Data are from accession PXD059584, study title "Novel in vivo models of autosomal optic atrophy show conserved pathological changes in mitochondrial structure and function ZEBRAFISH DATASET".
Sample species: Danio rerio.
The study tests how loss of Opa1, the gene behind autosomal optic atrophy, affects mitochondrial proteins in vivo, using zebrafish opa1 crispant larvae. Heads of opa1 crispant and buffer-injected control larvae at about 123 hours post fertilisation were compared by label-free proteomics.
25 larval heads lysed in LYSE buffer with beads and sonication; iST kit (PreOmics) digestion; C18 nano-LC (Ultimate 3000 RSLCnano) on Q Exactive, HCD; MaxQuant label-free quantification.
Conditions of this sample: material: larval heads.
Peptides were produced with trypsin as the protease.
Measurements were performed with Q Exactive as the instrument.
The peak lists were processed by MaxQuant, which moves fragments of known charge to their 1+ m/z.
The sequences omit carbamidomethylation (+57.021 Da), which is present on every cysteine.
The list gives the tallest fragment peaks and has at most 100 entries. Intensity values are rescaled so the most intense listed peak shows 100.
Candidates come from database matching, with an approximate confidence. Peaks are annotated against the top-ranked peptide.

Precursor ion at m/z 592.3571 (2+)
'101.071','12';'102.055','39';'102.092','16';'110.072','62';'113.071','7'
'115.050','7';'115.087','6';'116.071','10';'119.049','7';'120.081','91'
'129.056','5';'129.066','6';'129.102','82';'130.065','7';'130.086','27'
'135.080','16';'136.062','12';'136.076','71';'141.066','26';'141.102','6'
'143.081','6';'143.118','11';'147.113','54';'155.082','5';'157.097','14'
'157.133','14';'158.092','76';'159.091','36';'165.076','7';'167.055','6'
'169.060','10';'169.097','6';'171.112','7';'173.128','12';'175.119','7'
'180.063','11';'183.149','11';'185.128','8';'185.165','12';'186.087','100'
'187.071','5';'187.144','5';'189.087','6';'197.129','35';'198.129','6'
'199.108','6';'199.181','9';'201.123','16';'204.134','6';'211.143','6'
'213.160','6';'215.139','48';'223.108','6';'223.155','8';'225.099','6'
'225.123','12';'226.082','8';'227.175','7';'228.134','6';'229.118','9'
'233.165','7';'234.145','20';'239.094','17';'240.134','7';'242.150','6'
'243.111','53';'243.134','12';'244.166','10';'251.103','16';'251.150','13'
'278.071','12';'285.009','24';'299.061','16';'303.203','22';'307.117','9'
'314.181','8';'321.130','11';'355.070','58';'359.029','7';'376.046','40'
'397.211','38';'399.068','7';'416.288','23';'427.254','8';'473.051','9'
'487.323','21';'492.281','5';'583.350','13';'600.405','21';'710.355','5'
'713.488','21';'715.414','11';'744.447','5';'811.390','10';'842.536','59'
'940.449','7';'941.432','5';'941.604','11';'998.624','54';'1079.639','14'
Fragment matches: 102.055: imm(E); 129.102: y1-H2O; 130.086: y1-NH3; 147.113: y1; 158.092: a2; 169.060: b2-NH3; 186.087: b2; 225.099: b3-H2O; 226.082: b3-NH3; 228.134: int AGV; 242.150: int AIG; 243.111: b3; 303.203: y3; 416.288: y4; 427.254: int EIIA; 487.323: y5; 583.350: parent-H2O²⁺; 600.405: y6; 713.488: y7; 842.536: y8; 941.604: y9; 998.624: y10
Likeliest peptide: NAGVEIIAIGVK 99%
Calculated mass: 1182.6972 Da; Explained intensity: 39%; Cleavages seen: 9 of 11; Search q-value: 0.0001; Protein: Solute carrier family 35 member C2 isoform X1 (slc35h1, A0AC58IIZ9); Observed mass: 1182.700 Da